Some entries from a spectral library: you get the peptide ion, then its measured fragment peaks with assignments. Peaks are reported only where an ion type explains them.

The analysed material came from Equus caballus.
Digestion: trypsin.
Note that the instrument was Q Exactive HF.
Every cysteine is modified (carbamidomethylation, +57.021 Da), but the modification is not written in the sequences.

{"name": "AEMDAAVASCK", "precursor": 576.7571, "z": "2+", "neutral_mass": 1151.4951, "productMz": [147.113,173.093,187.072,201.087,247.075,307.144,394.176,465.212,564.282,635.316,706.353], "height": [181,999,177,907,226,368,253,626,211,232,309], "annotation": ["y1","a2","int DA","b2","int MD","y2","y3","y4","y5","y6","y7"]}
Est. probability: 0.99

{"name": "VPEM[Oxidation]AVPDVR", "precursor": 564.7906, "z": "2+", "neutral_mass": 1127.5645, "productMz": [158.093,169.134,175.119,197.129,268.166,274.188,348.124,374.139,445.177,486.268,516.251,544.245,585.336,656.372,739.412,803.409,868.452], "height": [54,125,278,36,47,999,49,46,116,183,56,151,34,156,197,59,97], "annotation": ["y1-NH3","a2","y1","b2","int AVP","y2","int EM[Oxidation]A","int PEM[Oxidation]","int PEM[Oxidation]A","y4","a5","b5","y5","y6","y7-CH4SO","y7","y8-CH4SO"]}
Est. probability: 0.95

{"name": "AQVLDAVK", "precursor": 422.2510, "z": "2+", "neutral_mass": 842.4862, "productMz": [130.087,147.113,183.077,185.165,200.103,201.123,213.160,229.119,246.182,300.156,317.218,328.188,399.224,432.247,545.330,644.400,755.427], "height": [574,999,350,120,831,110,142,346,364,357,202,201,452,436,349,736,176], "annotation": ["y1-NH3","y1","b2-NH3","int VL-CO","b2","int LD-CO","int VL","int LD","y2","int LDA","y3","int VLD","int VLDA","y4","y5","y6","y7-NH3"]}
Est. probability: 0.99